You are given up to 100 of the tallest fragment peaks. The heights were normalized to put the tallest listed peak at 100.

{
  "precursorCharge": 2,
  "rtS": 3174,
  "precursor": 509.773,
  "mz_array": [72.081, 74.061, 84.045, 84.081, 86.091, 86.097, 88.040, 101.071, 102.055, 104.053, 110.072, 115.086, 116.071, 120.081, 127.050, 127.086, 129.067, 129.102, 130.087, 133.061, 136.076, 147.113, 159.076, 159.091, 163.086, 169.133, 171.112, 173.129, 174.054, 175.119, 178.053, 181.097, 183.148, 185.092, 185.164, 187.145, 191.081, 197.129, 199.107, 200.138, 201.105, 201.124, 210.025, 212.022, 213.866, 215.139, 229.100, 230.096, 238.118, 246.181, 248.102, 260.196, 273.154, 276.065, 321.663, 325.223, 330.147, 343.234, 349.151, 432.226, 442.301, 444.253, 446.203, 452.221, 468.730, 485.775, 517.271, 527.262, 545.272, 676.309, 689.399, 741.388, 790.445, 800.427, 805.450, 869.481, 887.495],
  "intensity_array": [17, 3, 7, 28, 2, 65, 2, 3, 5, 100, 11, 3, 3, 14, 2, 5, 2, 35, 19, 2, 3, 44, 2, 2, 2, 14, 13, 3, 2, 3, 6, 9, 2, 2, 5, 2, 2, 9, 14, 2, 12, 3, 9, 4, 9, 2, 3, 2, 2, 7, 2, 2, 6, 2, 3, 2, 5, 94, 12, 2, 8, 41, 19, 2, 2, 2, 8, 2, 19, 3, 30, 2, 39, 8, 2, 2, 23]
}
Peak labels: 72.081 -> immonium V; 74.061 -> immonium T; 84.081 -> immonium K-NH3; 104.053 -> immonium M; 129.102 -> y1-H2O; 130.087 -> y1-NH3; 147.113 -> y1; 159.076 -> internal-TG; 159.091 -> immonium W; 169.133 -> internal-VP-CO; 171.112 -> internal-PT-CO; 181.097 -> internal-PT-H2O; 197.129 -> internal-VP; 199.107 -> internal-PT; 201.105 -> a2; 229.100 -> b2; 246.181 -> y2; 248.102 -> internal-GW[+3.9949]; 325.223 -> y3-H2O; 330.147 -> b3; 343.234 -> y3; 349.151 -> internal-TGW[+3.9949]; 442.301 -> y4; 444.253 -> y8++; 446.203 -> internal-PTGW[+3.9949]; 545.272 -> internal-PTGW[+3.9949]V; 676.309 -> b6; 689.399 -> y6; 790.445 -> y7; 869.481 -> y8-H2O; 887.495 -> y8
Interpretation: MPTGW[+3.9949]VPVK
P(correct): 0.90
Mods: oxidation to kynurenine on W5 | Elemental formula: C47H75N11O12S | Monoisotopic mass: 1017.5317 Da | Bonds covered: 7 of 8 | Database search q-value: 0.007

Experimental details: Source species: Dreissena polymorpha. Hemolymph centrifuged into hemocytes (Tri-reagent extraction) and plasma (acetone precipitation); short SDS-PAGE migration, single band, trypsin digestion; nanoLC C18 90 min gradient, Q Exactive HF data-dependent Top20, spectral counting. Proteolysis was carried out with trypsin. MS instrument: Q Exactive HF.